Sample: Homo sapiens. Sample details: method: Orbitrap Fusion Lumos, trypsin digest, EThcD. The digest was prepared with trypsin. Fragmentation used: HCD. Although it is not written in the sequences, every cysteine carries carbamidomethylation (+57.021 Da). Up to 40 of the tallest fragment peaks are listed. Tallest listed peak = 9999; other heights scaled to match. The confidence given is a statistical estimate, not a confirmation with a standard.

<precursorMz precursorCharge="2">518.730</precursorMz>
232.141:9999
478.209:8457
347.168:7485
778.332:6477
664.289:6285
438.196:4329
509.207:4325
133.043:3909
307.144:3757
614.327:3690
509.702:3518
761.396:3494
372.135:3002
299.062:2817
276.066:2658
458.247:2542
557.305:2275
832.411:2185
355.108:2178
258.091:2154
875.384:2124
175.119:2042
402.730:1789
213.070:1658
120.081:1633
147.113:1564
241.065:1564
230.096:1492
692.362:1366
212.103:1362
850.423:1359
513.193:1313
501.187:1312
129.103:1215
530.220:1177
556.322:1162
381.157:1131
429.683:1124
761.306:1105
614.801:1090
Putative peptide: CDFGPGEVR
Confidence in the match: very strong, 99%
Could also be: n/a
Chemical formula: C43H65N13O15S
Calculated mass: 1035.4444 Da
Intensity explained: 17%
Backbone bonds with an ion: 4 of 8
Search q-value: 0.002
Protein match: FRAS1-related extracellular matrix protein 2 (FREM2, Q5SZK8)
Residues: 129-137
Taxon: Homo sapiens
Precursor neutral mass: 1035.445 Da
Specificity: one end was not made by the enzyme
Residues the ladder does not order: C1-D2, P5-V8
Peaks accounted for:
| m/z | ion |
|---|---|
| 175.119 | y1 |
| 557.305 | y5 |
| 614.327 | y6 |
| 761.396 | y7 |
| 276.066 | b2 |
| 133.043 | a1 |
| 120.081 | Imm-F |